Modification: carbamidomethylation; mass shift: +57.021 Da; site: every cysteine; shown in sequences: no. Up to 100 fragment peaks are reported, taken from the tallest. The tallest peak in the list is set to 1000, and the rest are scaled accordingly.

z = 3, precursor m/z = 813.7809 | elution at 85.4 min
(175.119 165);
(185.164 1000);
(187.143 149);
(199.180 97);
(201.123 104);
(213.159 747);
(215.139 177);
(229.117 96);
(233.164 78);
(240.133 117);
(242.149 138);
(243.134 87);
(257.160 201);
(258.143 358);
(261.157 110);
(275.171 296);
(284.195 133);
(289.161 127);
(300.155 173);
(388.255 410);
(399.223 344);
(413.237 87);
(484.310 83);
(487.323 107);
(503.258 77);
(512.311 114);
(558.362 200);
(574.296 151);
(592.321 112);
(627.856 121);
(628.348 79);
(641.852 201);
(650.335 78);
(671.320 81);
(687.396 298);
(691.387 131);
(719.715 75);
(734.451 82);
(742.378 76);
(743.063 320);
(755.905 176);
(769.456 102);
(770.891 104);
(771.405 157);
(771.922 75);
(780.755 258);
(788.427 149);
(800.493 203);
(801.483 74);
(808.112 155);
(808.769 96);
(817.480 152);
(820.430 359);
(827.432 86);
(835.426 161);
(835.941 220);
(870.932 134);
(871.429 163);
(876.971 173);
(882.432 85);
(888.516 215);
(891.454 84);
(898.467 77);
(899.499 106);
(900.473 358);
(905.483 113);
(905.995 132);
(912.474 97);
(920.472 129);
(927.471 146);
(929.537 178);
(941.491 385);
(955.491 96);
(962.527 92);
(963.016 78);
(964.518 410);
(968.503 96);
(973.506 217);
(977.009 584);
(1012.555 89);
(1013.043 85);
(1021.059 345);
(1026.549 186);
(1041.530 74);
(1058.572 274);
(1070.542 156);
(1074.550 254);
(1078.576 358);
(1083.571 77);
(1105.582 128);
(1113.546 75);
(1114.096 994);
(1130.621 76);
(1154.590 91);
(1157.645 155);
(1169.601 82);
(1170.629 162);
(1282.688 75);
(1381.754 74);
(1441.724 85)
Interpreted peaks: 185.164 is a2, 201.123 is int DL-CO, 213.159 is b2, 215.139 is int EI-CO, 229.117 is int DL, 242.149 is int LQ, 243.134 is int EI, 257.160 is y2-H2O, 258.143 is y2-NH3, 275.171 is y2, 284.195 is b3, 300.155 is int LAD, 388.255 is y3, 399.223 is b4, 413.237 is int LADL, 484.310 is a5, 487.323 is y4, 512.311 is b5, 558.362 is y5, 592.321 is b10++, 641.852 is b11++, 687.396 is y6, 691.387 is b12++, 743.063 is y19+++, 755.905 is b13++, 769.456 is b7, 780.755 is y20+++, 800.493 is y7, 808.112 is prec-NH3+++, 820.430 is b14++, 827.432 is y14-NH3++, 835.941 is y14++, 876.971 is b15++, 891.454 is y15-H2O++, 900.473 is y15++, 929.537 is y8, 941.491 is b16++, 964.518 is y16++, 968.503 is b17-NH3++, 977.009 is b17++, 1012.555 is y17-NH3++, 1021.059 is y17++, 1026.549 is b18++, 1041.530 is y9-NH3, 1058.572 is y9, 1078.576 is y18++, 1105.582 is y19-NH3++, 1114.096 is y19++, 1157.645 is y10, 1170.629 is y20++, 1282.688 is b11, 1381.754 is b12
Best candidate: VLADLKEEREVVEEIEAVLQK - 99%
Mods: none
Formula: C107H183N27O37
Calculated mass: 2438.3268 Da
Precursor mass error: -2.4 ppm
Precursor neutral mass: 2438.321 Da
Residues whose order the peaks leave open: E8-E10, Q20-K21

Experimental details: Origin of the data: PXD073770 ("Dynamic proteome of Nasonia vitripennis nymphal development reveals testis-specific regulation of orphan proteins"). The analysed material came from Nasonia vitripennis. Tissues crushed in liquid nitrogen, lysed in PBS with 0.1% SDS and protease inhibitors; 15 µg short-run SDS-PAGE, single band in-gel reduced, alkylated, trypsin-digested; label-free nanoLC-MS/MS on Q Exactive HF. Digest: trypsin. The experiment used Q Exactive HF as its mass spectrometer.